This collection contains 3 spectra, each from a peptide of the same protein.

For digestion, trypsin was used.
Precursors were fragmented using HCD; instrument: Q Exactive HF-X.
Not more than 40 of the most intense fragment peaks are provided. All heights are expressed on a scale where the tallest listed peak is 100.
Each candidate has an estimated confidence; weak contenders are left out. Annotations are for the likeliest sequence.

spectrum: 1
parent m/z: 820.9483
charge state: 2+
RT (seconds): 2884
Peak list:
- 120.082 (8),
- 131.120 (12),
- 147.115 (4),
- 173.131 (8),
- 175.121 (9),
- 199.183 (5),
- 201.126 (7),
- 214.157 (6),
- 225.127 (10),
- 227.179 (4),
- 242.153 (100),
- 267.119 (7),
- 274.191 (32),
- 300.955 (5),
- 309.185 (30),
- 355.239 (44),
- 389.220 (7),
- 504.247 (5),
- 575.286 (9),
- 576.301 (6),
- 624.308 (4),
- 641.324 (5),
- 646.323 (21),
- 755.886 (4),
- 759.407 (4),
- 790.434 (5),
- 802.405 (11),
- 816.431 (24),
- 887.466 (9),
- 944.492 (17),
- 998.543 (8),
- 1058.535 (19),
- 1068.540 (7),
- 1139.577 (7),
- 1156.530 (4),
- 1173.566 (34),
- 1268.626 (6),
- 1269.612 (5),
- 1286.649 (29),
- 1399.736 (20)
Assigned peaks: 175.121 y1, 199.183 internal-II-CO, 214.157 a2, 225.127 b2-NH3, 227.179 internal-II, 242.153 b2, 274.191 y2, 355.239 b3, 389.220 y3, 504.247 y4, 575.286 y5, 646.323 y6, 755.886 y15-NH3++, 759.407 y7, 816.431 y8, 887.466 y9, 944.492 y10, 1058.535 y11, 1156.530 y12-NH3, 1173.566 y12, 1269.612 y13-NH3, 1286.649 y13, 1399.736 y14
Candidate: IQIIDNGAGIAADDVR (99%)

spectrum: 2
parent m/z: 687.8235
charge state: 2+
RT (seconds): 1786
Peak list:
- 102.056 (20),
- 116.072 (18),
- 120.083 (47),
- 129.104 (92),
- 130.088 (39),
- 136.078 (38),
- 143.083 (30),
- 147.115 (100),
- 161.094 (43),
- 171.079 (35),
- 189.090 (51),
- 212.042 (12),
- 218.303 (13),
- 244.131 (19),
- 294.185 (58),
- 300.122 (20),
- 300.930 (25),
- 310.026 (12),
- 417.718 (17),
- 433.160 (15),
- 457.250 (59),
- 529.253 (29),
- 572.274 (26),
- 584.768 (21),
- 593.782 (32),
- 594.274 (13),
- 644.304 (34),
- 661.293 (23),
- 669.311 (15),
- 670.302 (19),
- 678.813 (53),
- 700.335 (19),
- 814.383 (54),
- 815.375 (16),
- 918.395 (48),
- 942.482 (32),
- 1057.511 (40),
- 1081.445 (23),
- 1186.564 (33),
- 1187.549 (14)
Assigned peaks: 102.056 imm E, 120.083 imm F, 129.104 y1-H2O, 130.088 y1-NH3, 136.078 imm Y, 147.115 y1, 161.094 a2, 171.079 b2-H2O, 189.090 b2, 244.131 internal-DK, 294.185 y2, 300.122 b3-H2O, 433.160 b4, 457.250 y3, 529.253 y8++, 572.274 y4, 584.768 y9-H2O++, 593.782 y9++, 644.304 y10++, 678.813 parent-H2O++, 700.335 y5, 814.383 y6, 918.395 b8, 942.482 y7, 1057.511 y8, 1081.445 b9, 1186.564 y9
Candidate: STEDKNQDYFK (99%)

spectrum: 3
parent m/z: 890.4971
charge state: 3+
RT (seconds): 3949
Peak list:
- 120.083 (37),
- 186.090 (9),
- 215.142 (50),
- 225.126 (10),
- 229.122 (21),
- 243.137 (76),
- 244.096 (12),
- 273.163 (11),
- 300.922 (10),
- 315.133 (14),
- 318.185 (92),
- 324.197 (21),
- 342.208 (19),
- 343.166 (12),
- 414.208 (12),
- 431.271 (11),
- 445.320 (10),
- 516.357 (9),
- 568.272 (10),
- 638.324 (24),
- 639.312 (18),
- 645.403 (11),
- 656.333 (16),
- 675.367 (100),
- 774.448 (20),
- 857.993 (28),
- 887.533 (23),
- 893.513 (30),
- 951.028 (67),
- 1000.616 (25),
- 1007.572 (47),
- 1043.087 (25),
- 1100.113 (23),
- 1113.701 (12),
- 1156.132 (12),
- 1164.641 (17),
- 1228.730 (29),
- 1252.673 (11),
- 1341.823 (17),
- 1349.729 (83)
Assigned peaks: 186.090 internal-NA, 215.142 a2, 225.126 b2-H2O, 229.122 internal-VE, 243.137 b2, 244.096 internal-EN, 315.133 internal-ENA, 324.197 b3-H2O, 342.208 b3, 343.166 internal-VEN, 445.320 y4, 516.357 y5, 568.272 b5-NH3, 638.324 b6-H2O, 639.312 b6-NH3, 645.403 y6, 656.333 b6, 774.448 y7, 857.993 y16++, 887.533 y8, 893.513 y17++, 951.028 y18++, 1000.616 y9, 1007.572 y19++, 1043.087 y20++, 1100.113 y21++, 1113.701 y10, 1164.641 y22++, 1228.730 y11, 1341.823 y12
Candidate: ELVENAIDAGSTQIDILIEEAGLKK (90%)
Probable second peptide in the scan: GIFLPPSQFEGLFLSK (2+, m/z 890.50): 318.185 b3, 431.271 b4, 1252.673 y11, 1349.729 y12

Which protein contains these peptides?
DNA mismatch repair protein MutL (mutL, A0AAW9K099, Carnobacterium maltaromaticum).

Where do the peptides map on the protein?
ELVENAIDAGSTQIDILIEEAGLKK (30-54), IQIIDNGAGIAADDVR (55-70), STEDKNQDYFK (389-399).

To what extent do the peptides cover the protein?
7% coverage, from 52 of 707 residues.